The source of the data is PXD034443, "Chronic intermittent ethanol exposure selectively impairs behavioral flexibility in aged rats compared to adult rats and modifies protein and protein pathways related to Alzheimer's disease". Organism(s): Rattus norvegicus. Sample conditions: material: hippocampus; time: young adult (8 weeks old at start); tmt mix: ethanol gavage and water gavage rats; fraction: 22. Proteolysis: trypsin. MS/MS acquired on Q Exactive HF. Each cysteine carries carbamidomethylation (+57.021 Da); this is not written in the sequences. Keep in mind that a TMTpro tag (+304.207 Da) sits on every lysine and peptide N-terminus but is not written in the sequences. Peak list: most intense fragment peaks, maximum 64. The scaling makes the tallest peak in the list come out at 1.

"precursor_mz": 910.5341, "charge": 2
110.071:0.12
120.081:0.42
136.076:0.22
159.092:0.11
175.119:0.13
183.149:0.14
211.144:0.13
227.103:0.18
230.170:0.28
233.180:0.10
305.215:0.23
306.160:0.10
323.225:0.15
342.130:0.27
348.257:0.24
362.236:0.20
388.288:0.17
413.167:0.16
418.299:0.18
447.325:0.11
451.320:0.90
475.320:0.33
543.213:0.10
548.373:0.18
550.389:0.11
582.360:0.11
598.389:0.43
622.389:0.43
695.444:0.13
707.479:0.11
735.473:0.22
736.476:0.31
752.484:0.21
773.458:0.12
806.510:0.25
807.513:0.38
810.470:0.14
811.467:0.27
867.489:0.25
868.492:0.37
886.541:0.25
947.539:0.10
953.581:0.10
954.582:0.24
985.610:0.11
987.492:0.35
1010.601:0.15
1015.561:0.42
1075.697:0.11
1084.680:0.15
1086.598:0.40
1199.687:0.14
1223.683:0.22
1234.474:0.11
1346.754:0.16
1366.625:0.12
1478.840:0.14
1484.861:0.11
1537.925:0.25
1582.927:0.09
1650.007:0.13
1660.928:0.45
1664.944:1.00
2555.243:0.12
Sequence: GIFLAFGPDFK
Estimated probability: 99%
Also possible: n/a
Modifications: only the fixed ones | Monoisotopic mass: 1819.0529 Da | Error: +0.4 ppm | Intensity explained: 30% | Cleavages seen: 9 of 10 | From protein: Glycerophosphocholine cholinephosphodiesterase ENPP6 (Enpp6, B0BND0) | Protein positions: 365-375 | Observed mass: 1819.054 Da | Residues the ladder does not order: P8-D9
Labelled peaks: 451.320 = y1, 598.389 = y2, 810.470 = y4, 867.489 = y5, 362.236 = b1, 475.320 = b2, 622.389 = b3, 735.473 = b4, 806.510 = b5, 953.581 = b6, 1010.601 = b7, 447.325 = a2, 707.479 = a4, 120.081 = imm F, 305.215 = whole tag